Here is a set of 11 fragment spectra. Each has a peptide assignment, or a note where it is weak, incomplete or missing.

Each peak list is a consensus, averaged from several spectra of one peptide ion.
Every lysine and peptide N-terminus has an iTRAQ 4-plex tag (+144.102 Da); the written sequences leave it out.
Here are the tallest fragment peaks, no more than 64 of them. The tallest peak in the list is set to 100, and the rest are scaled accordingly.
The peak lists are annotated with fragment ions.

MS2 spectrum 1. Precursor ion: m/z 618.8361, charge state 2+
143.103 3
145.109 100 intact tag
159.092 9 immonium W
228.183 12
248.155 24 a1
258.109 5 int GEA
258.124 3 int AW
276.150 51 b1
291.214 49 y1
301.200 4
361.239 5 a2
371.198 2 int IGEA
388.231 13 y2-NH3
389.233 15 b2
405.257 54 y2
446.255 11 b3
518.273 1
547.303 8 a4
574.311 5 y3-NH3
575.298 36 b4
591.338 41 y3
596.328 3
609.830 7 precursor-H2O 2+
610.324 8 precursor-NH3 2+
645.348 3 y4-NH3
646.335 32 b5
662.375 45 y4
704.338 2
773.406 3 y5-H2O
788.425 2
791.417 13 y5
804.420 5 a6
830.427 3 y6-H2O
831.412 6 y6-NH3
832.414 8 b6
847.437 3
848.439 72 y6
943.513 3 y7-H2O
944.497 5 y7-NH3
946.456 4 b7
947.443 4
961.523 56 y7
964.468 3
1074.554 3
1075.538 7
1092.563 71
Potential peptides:
* MIGEAWNK	99%
Intensity explained: 86%; Order taken from the database: none

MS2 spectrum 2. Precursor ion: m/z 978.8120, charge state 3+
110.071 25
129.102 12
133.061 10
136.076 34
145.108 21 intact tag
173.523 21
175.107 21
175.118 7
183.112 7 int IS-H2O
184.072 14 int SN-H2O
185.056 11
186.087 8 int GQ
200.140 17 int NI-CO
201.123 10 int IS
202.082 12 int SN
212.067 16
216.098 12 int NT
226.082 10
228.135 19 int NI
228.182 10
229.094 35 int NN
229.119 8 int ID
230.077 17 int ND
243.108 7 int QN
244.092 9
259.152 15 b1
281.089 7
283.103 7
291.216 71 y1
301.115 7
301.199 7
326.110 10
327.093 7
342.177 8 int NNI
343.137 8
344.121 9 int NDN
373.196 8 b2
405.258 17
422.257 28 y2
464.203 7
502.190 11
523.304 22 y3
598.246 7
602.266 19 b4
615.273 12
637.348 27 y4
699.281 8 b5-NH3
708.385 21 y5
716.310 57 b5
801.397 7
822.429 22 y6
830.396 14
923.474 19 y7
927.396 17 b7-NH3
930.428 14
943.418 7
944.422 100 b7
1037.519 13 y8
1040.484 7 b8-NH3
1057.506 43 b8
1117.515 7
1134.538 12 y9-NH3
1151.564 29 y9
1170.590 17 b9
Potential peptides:
* NNDNNIDIISNGQNINNTNANTMK	99%
Intensity explained: 69%; Order taken from the database: D3-N4, I6-D7, S10-I15

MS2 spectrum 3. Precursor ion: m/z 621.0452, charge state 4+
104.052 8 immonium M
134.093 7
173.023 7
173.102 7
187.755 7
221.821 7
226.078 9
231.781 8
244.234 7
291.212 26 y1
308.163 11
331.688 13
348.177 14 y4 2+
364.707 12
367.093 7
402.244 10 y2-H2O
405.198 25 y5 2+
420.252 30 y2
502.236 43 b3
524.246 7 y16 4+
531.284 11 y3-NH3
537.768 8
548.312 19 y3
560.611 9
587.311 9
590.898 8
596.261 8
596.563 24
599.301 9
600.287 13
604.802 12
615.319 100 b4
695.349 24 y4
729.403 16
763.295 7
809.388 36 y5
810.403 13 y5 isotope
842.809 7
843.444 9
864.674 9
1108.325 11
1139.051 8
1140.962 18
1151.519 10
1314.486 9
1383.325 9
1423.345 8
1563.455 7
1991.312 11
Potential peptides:
* NENLLNENNMDNINM[Oxidation]QEK	90%
Intensity explained: 52%; Order taken from the database: N1-E2, L5-I13

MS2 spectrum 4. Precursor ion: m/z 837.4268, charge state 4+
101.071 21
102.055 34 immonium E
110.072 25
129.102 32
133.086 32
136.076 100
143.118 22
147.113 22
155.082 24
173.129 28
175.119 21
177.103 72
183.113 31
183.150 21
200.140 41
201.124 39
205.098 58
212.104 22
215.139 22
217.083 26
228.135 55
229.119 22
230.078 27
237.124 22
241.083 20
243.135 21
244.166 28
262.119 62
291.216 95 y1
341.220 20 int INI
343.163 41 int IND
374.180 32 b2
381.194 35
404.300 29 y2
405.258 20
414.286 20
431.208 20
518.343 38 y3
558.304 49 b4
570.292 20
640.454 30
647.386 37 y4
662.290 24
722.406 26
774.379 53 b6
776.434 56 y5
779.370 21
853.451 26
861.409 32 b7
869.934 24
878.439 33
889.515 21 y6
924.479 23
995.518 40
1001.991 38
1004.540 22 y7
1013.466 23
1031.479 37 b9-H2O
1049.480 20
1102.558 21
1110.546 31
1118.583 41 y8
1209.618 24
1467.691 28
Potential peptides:
* NDIATDSSTVNGININDININDIEENIK	90%
Intensity explained: 30%; Order taken from the database: N1-D2, I3-A4, T5-D6, S8-I20

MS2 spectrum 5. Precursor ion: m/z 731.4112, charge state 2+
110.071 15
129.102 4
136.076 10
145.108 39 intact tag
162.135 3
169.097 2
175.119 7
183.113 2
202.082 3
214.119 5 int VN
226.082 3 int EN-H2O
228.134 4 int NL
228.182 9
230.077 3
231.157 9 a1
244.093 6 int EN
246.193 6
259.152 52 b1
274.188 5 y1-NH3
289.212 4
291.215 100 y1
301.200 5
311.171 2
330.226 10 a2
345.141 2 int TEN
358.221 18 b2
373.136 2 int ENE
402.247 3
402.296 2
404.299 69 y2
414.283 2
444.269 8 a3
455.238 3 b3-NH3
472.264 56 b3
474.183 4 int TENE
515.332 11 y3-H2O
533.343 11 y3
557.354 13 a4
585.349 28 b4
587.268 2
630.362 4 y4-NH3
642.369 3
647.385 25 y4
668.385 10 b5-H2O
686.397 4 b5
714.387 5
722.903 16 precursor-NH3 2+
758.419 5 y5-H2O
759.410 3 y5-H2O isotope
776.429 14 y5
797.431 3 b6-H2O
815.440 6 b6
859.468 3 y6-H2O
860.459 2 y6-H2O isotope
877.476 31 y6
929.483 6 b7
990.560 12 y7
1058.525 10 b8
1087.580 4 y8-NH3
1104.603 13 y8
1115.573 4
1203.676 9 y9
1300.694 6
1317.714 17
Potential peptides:
* NVNLTENEIK	99%
Intensity explained: 84%; Order taken from the database: none

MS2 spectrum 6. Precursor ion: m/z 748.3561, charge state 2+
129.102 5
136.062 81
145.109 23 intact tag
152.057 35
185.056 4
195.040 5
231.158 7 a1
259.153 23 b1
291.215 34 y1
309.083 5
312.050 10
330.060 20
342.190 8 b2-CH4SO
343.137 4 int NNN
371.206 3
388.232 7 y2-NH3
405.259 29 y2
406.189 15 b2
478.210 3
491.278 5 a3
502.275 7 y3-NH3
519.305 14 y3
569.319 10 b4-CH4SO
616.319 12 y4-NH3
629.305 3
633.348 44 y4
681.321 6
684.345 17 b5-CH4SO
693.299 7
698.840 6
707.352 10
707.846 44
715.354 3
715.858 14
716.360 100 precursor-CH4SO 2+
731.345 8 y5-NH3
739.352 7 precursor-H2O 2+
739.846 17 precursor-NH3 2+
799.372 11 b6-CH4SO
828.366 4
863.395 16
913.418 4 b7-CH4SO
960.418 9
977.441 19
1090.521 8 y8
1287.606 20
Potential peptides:
* NM[Oxidation]LNDDNNNK	99%
Intensity explained: 56%; Order taken from the database: L3-D6

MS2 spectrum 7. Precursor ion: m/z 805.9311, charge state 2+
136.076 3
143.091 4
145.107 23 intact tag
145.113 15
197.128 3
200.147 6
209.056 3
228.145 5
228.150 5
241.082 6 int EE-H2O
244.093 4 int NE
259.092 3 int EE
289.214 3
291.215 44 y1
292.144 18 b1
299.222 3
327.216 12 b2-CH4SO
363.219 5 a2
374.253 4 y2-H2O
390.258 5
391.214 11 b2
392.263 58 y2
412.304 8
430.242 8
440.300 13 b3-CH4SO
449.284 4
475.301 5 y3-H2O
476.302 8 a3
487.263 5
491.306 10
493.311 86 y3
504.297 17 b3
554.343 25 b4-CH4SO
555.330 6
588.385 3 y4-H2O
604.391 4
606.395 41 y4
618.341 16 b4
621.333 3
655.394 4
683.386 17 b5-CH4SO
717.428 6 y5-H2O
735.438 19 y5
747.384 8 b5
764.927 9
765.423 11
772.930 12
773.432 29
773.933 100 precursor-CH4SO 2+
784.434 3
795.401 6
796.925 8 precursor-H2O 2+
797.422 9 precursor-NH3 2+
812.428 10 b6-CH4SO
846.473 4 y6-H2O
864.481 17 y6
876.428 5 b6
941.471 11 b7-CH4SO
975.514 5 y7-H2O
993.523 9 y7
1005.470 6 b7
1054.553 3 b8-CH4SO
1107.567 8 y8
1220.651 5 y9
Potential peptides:
* M[Oxidation]VLNEEEITTK	99%
Intensity explained: 79%; Order taken from the database: none

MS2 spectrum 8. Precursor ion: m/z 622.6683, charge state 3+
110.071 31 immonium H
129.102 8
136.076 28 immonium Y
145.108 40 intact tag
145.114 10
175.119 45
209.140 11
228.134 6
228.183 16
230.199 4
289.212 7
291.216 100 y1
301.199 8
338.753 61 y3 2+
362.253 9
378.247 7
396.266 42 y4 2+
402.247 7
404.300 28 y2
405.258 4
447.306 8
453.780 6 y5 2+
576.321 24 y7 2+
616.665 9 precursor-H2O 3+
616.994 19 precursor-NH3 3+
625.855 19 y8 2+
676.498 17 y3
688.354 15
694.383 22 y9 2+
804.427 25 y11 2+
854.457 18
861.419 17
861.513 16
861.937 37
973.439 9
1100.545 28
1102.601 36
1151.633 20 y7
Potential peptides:
* NGYHVMNDDKLK	99%
Intensity explained: 60%; Order taken from the database: G2-Y3, M6-N7

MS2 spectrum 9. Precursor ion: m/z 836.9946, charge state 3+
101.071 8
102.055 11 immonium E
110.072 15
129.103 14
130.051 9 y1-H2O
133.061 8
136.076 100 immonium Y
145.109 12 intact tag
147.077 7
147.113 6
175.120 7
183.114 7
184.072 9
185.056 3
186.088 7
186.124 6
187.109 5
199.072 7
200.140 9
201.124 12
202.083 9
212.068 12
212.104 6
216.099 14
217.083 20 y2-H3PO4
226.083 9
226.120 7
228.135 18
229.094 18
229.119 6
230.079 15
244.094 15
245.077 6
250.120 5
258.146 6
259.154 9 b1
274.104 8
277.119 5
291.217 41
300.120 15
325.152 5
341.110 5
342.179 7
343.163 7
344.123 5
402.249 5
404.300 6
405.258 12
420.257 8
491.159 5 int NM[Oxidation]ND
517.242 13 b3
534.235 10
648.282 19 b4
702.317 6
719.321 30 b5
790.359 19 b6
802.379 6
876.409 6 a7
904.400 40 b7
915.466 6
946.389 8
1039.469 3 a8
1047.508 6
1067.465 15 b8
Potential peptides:
* NEEMAANYLFENM[Oxidation]NDFTS[Phospho]E	75%
* NEEMAANYLFENM[Oxidation]NDFT[Phospho]SE	15%

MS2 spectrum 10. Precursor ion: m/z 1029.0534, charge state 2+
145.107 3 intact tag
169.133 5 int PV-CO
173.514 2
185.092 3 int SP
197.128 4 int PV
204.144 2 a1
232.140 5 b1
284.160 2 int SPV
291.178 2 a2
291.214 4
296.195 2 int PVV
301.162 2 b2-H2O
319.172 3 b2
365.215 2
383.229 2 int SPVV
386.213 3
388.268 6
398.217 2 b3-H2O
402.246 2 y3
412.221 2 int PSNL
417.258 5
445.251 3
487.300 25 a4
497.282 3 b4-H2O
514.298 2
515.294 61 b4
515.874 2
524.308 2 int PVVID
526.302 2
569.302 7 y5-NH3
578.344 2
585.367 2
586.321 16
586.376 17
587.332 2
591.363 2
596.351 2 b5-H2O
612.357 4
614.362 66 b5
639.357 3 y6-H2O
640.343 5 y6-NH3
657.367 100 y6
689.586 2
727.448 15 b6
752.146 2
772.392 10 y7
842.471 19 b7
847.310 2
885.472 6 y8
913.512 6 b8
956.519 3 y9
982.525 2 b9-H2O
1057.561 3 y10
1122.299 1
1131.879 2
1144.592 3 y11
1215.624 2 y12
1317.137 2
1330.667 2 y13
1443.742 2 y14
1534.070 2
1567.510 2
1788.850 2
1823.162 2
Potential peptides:
* SSPVVIDASTAIDAPSNLR	99%
Intensity explained: 81%; Order taken from the database: P3-V4, A14-S16, N17-R19

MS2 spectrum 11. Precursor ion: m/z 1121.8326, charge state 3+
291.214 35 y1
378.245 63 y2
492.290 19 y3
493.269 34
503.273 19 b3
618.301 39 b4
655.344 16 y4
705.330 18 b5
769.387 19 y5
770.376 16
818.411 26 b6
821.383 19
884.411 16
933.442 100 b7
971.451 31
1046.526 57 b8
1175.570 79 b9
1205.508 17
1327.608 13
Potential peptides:
* NLMDSLDLESTNYGSNSSSSM[Oxidation]SNNYNSK	90%
Intensity explained: 77%; Order taken from the database: N1-M3, S10-N23

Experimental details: Species sampled: Plasmodium falciparum. Dissociation method: HCD.